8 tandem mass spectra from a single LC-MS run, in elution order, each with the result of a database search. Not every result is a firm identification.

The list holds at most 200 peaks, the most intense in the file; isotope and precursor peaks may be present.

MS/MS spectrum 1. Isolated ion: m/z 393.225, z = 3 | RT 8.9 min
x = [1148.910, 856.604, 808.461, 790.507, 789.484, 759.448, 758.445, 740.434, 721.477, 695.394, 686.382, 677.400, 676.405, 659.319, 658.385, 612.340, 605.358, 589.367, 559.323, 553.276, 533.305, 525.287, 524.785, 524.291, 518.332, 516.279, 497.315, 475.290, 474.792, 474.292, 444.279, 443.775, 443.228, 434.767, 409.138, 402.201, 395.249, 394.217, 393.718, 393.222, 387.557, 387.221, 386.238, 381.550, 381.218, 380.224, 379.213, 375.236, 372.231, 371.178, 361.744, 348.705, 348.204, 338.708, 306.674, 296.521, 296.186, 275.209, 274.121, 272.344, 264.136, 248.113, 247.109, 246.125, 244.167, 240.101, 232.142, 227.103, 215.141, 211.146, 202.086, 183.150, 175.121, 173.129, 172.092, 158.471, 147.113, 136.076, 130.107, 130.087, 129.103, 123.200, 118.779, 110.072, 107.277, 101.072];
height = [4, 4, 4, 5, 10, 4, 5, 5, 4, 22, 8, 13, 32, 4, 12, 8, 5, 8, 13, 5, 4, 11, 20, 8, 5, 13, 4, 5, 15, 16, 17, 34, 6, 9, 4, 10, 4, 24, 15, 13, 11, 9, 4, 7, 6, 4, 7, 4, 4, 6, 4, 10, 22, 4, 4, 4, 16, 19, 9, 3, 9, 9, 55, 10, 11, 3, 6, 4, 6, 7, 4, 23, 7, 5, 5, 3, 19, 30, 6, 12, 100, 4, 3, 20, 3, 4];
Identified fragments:
- 147.113: y1+ +K
- 275.209: y2+ +K
- 518.332: y4+ +KD
- 589.367: y5+ +A
- 676.405: y6+ +S
- 338.708: y6++
- 789.484: y7+ +L
- 395.249: y7++
- 443.775: y8++ +P
- 296.186: y8+++
- 516.279: b9++
- 129.103: y1-H2O+
- 130.087: y1-NH3+
- 372.231: y3-H2O+
- 658.385: y6-H2O+
- 386.238: y7-H2O++
- 434.767: y8-H2O++
- 274.121: b2-H2O+
- 371.178: b3-H2O+
- 443.228: b8-H2O++
- 101.072: a1+
- 264.136: a2+
- 387.221: parent-H2O+++
- 387.557: parent-NH3+++
- 393.222: parent+++
- 402.201: int. SAKD
- 612.340: int. PLSAKD
- 136.076: Y immonium
- 130.107: y1-H2O+ iso1
- 296.521: y8+++ iso1
- 444.279: y8++ iso1
Ranking:
1. QYPLSAKDKK, 98%
Bond coverage: 7 of 9 | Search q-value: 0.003 | Observed mass: 1176.653 Da | Residues the ladder does not order: Q1-Y2, K7-D8

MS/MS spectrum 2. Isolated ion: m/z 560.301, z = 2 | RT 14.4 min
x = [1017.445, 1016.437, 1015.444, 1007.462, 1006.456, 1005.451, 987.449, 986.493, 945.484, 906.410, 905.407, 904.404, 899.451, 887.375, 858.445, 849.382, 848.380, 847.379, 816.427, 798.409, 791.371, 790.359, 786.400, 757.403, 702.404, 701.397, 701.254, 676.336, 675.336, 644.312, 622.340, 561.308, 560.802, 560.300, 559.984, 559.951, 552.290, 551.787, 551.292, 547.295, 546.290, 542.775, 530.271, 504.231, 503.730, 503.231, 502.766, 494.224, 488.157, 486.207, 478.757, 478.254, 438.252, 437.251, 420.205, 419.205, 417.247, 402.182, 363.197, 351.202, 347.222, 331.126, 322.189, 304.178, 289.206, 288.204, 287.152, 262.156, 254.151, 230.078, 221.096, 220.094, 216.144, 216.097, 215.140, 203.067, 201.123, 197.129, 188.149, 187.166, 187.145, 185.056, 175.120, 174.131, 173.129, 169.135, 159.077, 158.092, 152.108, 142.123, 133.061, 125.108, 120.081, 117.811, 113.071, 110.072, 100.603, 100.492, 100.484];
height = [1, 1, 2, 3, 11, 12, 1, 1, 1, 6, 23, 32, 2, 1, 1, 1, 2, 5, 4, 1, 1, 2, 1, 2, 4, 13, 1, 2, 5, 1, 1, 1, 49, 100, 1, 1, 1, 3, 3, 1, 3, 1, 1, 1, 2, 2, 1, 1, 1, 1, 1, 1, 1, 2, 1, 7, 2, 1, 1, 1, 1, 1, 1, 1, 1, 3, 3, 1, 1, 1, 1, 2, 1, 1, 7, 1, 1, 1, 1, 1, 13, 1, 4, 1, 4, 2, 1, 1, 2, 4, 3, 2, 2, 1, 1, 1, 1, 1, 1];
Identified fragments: -
Ranking: none found
Observed mass: 1118.587 Da

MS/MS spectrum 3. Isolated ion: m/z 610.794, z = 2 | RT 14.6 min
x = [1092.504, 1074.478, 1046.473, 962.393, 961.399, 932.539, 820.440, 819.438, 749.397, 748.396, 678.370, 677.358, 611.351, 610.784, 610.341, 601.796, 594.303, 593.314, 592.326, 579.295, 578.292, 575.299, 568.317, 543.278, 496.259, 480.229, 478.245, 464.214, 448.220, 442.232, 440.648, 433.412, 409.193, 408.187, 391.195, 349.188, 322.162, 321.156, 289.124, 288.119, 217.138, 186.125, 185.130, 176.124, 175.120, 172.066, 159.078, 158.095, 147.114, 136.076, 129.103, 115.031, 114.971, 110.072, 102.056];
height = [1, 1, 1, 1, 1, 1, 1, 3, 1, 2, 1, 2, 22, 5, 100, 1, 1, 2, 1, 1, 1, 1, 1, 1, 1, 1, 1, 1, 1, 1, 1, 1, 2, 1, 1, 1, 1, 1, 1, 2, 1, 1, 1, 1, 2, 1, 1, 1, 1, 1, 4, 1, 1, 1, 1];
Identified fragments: -
Ranking: no reliable match
Observed mass: 1219.573 Da

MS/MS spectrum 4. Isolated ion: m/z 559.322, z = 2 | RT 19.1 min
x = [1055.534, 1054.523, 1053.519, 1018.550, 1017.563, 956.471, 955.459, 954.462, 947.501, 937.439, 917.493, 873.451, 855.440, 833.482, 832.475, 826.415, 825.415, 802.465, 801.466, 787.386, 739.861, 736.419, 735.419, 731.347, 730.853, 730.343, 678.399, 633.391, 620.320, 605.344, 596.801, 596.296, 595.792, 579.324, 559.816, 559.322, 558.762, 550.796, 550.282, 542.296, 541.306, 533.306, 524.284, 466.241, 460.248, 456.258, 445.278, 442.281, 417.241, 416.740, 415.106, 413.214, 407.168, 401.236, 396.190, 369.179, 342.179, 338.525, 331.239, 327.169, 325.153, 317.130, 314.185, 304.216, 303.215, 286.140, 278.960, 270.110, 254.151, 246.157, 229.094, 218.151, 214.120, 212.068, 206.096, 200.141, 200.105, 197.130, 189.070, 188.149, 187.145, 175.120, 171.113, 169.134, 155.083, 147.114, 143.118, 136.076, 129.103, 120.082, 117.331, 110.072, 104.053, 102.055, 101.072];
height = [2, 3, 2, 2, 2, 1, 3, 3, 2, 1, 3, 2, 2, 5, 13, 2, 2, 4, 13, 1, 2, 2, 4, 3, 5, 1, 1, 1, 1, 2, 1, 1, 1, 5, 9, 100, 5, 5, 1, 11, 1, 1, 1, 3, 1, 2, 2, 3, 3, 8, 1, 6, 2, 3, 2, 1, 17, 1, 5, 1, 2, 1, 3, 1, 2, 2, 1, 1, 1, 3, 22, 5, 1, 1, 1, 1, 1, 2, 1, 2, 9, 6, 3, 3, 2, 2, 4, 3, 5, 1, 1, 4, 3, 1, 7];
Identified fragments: -
Ranking: no peptide assigned
Observed mass: 1116.629 Da

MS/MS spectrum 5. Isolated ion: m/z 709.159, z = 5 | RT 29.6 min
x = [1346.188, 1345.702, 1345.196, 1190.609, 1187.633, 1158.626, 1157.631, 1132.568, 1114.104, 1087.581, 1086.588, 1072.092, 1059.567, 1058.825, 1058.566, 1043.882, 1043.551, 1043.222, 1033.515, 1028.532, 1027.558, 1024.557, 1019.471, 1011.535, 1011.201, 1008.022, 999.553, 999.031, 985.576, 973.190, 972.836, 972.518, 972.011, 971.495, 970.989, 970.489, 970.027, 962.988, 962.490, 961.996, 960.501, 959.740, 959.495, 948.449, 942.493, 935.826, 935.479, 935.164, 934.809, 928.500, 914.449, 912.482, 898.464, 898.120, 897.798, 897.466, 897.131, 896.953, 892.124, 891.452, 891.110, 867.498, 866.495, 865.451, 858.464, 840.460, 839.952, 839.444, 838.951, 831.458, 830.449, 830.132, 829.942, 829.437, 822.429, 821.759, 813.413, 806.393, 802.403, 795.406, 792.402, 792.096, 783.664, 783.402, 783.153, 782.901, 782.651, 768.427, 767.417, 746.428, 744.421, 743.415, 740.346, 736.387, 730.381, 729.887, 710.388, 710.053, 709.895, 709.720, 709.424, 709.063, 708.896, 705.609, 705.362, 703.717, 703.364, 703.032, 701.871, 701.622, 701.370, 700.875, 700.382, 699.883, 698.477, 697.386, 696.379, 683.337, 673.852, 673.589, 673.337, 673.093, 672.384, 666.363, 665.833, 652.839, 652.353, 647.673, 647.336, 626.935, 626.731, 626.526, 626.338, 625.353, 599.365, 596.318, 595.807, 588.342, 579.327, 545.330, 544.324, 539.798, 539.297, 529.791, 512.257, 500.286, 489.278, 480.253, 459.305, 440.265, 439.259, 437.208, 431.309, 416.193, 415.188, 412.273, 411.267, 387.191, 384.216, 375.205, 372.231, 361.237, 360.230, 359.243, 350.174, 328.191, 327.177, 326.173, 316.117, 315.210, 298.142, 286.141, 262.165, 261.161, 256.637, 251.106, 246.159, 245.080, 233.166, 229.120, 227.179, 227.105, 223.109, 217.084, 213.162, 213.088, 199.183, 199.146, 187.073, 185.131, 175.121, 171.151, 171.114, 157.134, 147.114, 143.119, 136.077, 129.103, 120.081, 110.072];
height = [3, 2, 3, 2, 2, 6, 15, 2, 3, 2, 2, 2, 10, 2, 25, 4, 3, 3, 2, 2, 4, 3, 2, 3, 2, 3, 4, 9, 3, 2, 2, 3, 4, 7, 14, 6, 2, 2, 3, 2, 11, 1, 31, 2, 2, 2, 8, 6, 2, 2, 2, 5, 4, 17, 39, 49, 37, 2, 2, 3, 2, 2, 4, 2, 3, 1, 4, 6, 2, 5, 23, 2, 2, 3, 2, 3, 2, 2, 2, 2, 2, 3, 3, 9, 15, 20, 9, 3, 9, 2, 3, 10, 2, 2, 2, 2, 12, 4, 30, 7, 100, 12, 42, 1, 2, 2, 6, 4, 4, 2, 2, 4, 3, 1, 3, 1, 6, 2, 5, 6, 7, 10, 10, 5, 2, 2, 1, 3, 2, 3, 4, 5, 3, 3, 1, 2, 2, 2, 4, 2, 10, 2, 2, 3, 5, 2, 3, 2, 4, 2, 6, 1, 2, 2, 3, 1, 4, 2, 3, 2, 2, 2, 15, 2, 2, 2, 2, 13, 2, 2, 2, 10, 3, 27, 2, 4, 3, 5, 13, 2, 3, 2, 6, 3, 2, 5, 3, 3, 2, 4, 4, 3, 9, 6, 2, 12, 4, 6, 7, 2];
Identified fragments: -
Ranking: no confident match
Observed mass: 3540.759 Da

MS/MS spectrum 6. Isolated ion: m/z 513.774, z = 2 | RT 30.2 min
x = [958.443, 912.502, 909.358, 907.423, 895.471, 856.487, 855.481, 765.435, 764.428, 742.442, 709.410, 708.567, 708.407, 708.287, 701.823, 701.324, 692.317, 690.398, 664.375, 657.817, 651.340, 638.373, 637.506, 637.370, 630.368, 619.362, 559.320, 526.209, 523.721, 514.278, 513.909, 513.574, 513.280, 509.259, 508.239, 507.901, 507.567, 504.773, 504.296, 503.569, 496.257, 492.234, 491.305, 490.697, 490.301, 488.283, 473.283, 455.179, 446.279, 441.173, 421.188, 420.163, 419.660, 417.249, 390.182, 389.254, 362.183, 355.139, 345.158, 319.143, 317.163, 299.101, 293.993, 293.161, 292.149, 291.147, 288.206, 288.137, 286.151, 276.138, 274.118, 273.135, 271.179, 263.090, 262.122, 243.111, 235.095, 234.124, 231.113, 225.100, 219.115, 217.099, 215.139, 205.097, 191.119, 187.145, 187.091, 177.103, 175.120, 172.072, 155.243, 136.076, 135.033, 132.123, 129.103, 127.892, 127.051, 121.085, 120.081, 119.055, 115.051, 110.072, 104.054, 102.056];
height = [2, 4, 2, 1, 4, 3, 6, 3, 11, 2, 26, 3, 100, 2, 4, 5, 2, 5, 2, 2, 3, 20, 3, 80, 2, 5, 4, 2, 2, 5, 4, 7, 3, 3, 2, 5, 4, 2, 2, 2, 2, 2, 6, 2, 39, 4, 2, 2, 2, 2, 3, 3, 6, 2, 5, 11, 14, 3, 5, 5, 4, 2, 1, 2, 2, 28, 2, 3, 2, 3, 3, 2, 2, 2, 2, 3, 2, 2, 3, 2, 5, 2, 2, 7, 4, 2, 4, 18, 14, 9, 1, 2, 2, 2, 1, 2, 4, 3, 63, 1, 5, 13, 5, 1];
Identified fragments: -
Ranking: no reliable match
Observed mass: 1025.533 Da

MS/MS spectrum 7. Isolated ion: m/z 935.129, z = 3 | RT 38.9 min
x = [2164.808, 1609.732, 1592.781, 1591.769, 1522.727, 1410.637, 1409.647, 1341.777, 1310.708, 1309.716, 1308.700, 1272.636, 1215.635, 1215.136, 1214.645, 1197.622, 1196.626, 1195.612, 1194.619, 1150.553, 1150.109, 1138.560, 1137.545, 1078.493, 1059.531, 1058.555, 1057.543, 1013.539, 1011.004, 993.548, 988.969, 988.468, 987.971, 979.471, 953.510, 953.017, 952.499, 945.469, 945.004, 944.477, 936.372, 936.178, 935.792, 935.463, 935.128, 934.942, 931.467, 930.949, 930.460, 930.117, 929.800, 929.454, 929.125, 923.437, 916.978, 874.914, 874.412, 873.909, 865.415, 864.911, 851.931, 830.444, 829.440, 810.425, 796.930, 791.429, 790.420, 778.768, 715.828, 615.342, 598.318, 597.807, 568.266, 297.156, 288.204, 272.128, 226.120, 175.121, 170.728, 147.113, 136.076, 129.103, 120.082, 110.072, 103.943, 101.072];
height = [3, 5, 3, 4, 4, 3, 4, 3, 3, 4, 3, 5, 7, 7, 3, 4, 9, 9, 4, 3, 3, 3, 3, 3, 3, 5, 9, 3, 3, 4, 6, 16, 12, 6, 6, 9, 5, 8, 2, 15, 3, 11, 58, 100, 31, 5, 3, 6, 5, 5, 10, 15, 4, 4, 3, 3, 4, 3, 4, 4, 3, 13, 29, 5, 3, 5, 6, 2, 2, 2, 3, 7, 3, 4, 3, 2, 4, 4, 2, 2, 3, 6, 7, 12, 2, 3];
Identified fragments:
- 175.121: y1+ +R
- 829.440: y7+
- 944.477: y8+ +D
- 1057.543: y9+ +L
- 1194.619: y10+ +H
- 597.807: y10++
- 1409.647: b13+
- 1522.727: b14+ +L
- 1609.732: b15+ +S
- 873.909: b16++ +H
- 987.971: b18++ +LD
- 1137.545: b21++ +PAM
- 1591.769: b15-H2O+
- 864.911: b16-H2O++
- 979.471: b18-NH3++
- 929.125: parent-H2O+++
- 929.454: parent-NH3+++
- 935.128: parent+++
- 101.072: Q immonium
- 110.072: H immonium
- 120.082: F immonium
- 830.444: y7+ iso1
- 865.415: b16-H2O++ iso1
- 874.412: b16++ iso1
- 874.914: b16++ iso2
- 935.463: parent+++ iso1
- 935.792: parent+++ iso2
- 988.468: b18++ iso1
- 988.969: b18++ iso2
- 1058.555: y9+ iso1
- 1592.781: b15-H2O+ iso1
Ranking:
1. EMGSTASDRVFLDLSHLDPAMVQQR, 90%
Bond coverage: 8 of 24 | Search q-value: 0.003 | Observed mass: 2802.365 Da | Residues the ladder does not order: E1-D13, P19-M21, V22-Q24

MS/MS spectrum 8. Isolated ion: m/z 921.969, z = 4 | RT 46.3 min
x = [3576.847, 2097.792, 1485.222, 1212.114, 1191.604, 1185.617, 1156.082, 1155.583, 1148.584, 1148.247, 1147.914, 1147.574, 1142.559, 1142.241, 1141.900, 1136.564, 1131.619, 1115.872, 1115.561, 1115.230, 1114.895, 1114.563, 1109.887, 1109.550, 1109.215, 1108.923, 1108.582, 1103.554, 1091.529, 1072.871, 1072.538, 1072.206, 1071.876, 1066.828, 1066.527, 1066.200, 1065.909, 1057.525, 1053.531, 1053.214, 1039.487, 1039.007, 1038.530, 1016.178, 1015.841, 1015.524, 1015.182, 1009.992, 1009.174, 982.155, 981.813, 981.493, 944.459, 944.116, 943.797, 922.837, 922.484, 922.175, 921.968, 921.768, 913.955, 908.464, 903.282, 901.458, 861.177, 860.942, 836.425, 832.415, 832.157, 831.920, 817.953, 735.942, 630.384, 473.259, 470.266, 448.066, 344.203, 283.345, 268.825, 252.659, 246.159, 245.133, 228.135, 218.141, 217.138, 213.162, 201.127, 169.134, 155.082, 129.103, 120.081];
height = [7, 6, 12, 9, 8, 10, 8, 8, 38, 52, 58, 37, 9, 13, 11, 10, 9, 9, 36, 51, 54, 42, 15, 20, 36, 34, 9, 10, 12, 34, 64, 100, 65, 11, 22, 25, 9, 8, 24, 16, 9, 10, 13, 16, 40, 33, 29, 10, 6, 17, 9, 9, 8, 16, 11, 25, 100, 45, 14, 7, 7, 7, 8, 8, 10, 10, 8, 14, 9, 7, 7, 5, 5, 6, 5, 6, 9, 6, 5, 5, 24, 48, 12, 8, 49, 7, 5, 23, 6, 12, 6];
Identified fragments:
- 246.159: y2+ +AR
- 1009.992: y17++
- 1091.529: y18++ +Y
- 1155.583: y19++ +K
- 1212.114: y20++ +L
- 943.797: y23+++ +ENY
- 981.493: y24+++ +L
- 1015.182: y25+++ +T
- 1071.876: y27+++ +GL
- 1114.563: y28+++ +Q
- 860.942: y29++++ +V
- 245.133: b2+ +LM
- 344.203: b3+ +V
- 217.138: a2+
- 921.968: parent++++
- 218.141: a2+ iso1
- 1015.524: y25+++ iso1
- 1072.206: y27+++ iso1
- 1072.538: y27+++ iso2
- 1072.871: y27+++ iso3
- 1114.895: y28+++ iso1
- 1115.230: y28+++ iso2
- 1115.561: y28+++ iso3
- 1156.082: y19++ iso1
Ranking:
1. LMVQGLTLENYLKYSNSTVEEMEERLRPDAR, 90%
Bond coverage: 11 of 30 | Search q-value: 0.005 | Observed mass: 3683.847 Da | Residues the ladder does not order: L1-M2, G5-L6, E9-Y11, S15-D29, A30-R31

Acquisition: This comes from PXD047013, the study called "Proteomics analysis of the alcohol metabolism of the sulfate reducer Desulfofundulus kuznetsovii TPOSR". The sample under study is from Desulfofundulus sp. TPOSR. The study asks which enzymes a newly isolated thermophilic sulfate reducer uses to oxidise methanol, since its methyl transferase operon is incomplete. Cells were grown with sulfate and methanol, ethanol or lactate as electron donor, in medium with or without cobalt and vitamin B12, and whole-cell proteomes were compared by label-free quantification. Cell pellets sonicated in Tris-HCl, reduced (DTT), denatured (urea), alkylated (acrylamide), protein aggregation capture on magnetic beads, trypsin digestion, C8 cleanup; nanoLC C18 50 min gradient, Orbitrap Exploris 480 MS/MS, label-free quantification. The peptides result from digestion with trypsin. Note that the data were acquired on Orbitrap Exploris 480 with HCD fragmentation.